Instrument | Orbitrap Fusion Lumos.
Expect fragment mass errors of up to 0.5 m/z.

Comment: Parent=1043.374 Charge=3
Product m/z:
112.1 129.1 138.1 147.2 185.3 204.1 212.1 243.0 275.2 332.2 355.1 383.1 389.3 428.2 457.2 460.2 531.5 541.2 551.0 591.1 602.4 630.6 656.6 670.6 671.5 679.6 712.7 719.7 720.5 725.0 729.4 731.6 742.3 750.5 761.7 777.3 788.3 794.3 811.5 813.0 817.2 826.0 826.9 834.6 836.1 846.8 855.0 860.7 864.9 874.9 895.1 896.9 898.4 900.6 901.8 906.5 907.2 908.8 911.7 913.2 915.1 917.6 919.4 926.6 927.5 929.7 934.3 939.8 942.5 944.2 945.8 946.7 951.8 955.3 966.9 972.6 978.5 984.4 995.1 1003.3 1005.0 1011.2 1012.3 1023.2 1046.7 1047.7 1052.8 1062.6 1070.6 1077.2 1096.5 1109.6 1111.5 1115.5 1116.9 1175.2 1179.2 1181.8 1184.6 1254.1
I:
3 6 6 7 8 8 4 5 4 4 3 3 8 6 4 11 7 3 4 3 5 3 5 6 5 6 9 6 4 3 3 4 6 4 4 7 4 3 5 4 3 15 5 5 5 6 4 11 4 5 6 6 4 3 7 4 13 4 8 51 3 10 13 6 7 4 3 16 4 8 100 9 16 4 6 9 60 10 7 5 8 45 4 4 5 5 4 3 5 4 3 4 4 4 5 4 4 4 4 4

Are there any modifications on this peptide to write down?
Yes, modified as follows: phosphorylation on S7, phosphorylation on T12, phosphorylation on S14 and phosphorylation on S15.

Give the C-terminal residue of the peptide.
Lysine (K)

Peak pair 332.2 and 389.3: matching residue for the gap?
The residue matching the gap of 57.1 is glycine (G), residue mass 57.0.

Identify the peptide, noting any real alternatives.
{"LVEDERS(+79.97)DREET(+79.97)ES(+79.97)S(+79.97)EGEEAAAGGGAK": "98%"}

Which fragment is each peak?
parent-H3PO4+++ (1011.2) | b13-H3PO4++ (826.0) | y6 (460.2) | y10 (860.7) | y11 (917.6) | y5 (389.3) | a2 (185.3) | y7 (531.5) | y1 (147.2) | y8 (602.4) | b7-H3PO4 (811.5) | y12 (1046.7) | y9 (731.6) | y3 (275.2) | b4 (457.2) | y4 (332.2)

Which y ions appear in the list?
y1, y3, y4, y5, y6, y7, y8, y9, y10, y11 and y12.

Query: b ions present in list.
b4.

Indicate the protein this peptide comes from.
Ceramide synthase 2 (CERS2, Q96G23), residues 335 to 361.